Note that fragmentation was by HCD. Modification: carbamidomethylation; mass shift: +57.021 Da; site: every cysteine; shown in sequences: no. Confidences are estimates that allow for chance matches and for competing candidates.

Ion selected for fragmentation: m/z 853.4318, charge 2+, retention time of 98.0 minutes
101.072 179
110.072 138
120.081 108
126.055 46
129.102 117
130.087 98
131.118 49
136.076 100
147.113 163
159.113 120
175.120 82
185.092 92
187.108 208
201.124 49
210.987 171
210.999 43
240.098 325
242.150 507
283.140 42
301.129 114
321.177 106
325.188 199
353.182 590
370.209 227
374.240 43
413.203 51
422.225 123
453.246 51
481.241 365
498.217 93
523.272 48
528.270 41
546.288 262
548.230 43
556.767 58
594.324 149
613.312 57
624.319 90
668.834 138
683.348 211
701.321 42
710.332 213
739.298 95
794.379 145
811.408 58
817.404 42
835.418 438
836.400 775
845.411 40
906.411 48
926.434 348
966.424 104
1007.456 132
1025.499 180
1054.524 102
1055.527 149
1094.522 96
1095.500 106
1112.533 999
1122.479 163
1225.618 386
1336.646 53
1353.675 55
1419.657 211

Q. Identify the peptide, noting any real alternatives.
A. (pyro)-QQLQISVDQHGDNLK
Confidence: almost certain

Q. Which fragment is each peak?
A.
101.07 → Imm-Q
110.07 → Imm-H
129.10 → y1-H2O
130.09 → y1-NH3
147.11 → y1
159.11 → internal SV-CO
187.11 → internal SV
201.12 → internal IS
240.10 → b2
242.15 → internal QL
325.19 → a3
353.18 → b3
370.21 → internal QLQ
374.24 → y3
453.25 → a4
481.24 → b4
546.29 → y5
556.77 → y10 2+
594.32 → b5
613.31 → y11 2+
668.83 → y12-NH3 2+
683.35 → y6
794.38 → y7-NH3
811.41 → y7
926.43 → y8
1025.50 → y9
1094.52 → y10-H2O
1095.50 → y10-NH3
1112.53 → y10
1225.62 → y11
1336.65 → y12-NH3
1353.68 → y12